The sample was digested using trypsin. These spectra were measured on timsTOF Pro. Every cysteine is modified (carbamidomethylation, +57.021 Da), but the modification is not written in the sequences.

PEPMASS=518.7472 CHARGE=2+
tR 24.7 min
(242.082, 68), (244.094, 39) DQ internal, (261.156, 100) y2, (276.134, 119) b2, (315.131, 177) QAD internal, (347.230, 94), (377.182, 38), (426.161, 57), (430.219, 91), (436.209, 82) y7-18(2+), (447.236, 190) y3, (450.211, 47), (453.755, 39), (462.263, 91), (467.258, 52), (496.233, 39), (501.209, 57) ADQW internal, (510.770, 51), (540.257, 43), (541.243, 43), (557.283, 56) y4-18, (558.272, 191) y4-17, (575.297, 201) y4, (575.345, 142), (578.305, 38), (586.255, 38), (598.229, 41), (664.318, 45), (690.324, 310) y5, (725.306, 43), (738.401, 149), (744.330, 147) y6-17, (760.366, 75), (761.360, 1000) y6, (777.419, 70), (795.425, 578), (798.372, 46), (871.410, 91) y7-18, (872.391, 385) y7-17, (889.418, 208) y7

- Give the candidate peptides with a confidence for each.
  {"FQADQWNK": 0.99}

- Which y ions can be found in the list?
  y2, y3, y4, y5, y6 and y7.

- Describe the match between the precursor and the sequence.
  The calculated m/z comes out at 518.7460, for an error of +2.4 ppm.

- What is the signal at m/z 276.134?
  Peak at m/z 276.134, assigned b2: the first 2 residues (FQ), charge 1+.